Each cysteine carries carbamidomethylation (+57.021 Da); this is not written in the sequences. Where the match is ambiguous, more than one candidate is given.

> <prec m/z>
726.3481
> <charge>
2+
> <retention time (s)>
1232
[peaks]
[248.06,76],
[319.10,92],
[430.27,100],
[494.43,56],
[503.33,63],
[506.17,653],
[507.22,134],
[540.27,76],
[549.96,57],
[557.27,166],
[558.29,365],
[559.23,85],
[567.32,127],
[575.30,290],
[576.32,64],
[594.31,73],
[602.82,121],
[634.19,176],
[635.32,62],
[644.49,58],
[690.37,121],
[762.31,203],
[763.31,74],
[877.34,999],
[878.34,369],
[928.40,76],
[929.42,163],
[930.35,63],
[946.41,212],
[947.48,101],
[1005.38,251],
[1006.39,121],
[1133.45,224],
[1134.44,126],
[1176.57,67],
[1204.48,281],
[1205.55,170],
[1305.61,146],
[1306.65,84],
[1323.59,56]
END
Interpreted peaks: 248.06 (y2 +TK), 319.10 (y3 +A), 575.30 (y5 +QQ), 690.37 (y6 +D), 946.41 (y8 +QQ), 506.17 (b4), 634.19 (b5 +Q), 762.31 (b6 +Q), 877.34 (b7 +D), 1005.38 (b8 +Q), 503.33 (b8(2+)), 1133.45 (b9 +Q), 567.32 (b9(2+)), 1204.48 (b10 +A), 602.82 (b10(2+)), 1305.61 (b11 +T), 557.27 (y5-18), 928.40 (y8-18), 929.42 (y8-17), 1176.57 (a10), 430.27 (y4-17 or b7-18(2+)), 558.29 (y5-17 or b9-18(2+)), 507.22 (b4 iso1), 576.32 (y5 iso1), 635.32 (b5 iso1), 763.31 (b6 iso1), 878.34 (b7 iso1), 930.35 (y8-17 iso1), 947.48 (y8 iso1), 1006.39 (b8 iso1), 1134.44 (b9 iso1), 1205.55 (b10 iso1), 1306.65 (b11 iso1)
Peptide call: SRFDQQDQQATK (99%)
Cleavages seen: 8 of 11
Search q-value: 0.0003
Protein: Small ribosomal subunit protein bS6 (rpsF, Q600Z6)
Residues: 125-136
Organism: Mesomycoplasma hyopneumoniae

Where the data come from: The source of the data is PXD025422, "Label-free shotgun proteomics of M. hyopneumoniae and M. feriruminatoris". Organisms in this study: Mesomycoplasma hyopneumoniae 232 and Mycoplasma feriruminatoris. Conditions of this sample: strain: 232; material: cells; medium: Hayflick medium without glucose with 0.5% sodium pyruvate; time: 48 h growth. Digestion of the proteins employed trypsin. Spectra from LTQ Orbitrap Velos, fragmentation method CID. Fragment m/z values are accurate only to about 0.5.